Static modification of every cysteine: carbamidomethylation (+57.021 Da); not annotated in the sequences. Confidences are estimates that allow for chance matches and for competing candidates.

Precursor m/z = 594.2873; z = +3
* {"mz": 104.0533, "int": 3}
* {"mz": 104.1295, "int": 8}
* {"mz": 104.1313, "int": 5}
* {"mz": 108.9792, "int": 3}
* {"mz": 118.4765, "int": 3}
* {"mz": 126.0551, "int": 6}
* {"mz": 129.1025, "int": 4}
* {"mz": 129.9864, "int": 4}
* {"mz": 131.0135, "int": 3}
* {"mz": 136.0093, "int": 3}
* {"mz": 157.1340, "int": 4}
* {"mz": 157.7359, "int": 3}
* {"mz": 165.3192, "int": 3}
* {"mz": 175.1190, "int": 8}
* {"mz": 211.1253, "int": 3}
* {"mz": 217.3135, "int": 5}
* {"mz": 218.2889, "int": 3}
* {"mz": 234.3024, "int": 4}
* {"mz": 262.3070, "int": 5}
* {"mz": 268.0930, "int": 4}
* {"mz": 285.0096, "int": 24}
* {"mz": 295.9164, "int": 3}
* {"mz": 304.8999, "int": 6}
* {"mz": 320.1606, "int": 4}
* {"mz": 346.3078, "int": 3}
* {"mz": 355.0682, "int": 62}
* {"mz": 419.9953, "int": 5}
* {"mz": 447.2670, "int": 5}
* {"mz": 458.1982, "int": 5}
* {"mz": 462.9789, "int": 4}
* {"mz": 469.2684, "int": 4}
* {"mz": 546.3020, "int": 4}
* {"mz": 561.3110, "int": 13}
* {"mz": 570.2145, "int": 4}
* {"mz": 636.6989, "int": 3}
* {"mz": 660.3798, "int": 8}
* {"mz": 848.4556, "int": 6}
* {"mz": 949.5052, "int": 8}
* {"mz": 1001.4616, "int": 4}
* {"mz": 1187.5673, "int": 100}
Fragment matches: 175.12 y1, 447.27 y4, 561.31 y5, 660.38 y6, 848.46 y8, 949.51 y9, 570.21 b5-H2O, 104.05 Imm-M
Sequence: QSENEMLTSTVNGSKR (confidence 90%)
Molecular formula: C70H121N23O29S
Cleavages seen: 6 of 15
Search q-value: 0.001
Taxon: Mus musculus
Neutral mass: 1779.840 Da

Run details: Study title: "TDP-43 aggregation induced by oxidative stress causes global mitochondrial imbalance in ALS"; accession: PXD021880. Sample organism: Mus musculus. Cleavage enzyme: trypsin. The instrument was Q Exactive HF. Note that fragments of known charge are reported as if singly charged.